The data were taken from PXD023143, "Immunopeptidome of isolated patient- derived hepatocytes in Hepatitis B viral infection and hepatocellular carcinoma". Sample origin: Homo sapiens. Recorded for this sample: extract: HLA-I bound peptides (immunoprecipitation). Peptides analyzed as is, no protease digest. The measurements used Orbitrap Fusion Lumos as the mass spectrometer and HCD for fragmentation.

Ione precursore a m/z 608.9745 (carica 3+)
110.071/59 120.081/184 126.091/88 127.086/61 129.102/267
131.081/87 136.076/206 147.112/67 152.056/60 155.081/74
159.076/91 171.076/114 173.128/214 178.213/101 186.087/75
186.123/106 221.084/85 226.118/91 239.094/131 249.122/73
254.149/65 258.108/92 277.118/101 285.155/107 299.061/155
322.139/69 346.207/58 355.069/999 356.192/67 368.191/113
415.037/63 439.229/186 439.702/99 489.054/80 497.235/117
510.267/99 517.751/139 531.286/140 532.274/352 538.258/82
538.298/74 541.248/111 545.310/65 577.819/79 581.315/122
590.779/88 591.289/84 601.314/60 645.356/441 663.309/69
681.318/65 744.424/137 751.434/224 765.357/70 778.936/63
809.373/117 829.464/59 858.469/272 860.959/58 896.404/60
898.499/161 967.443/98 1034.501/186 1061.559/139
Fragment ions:
ion	m/z
imm F	120.08
a2	159.08
b5	532.27
b6	645.36
y6-17	663.31
b7	744.42
y7	809.37
y8	896.40
Proposed peptide: ADVFVLVANSESTLMQT
Estimated confidence: very likely, 90%
Other candidates: nothing close
Molecular formula: C79H129N19O28S
Calculated monoisotopic mass: 1823.8975 Da
Share of listed intensity explained: 17%
Backbone bonds with an ion: 5 of 16
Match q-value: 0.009
Neutral mass: 1823.902 Da
Order taken from the database: A1-V5, A8-N9, E11-T17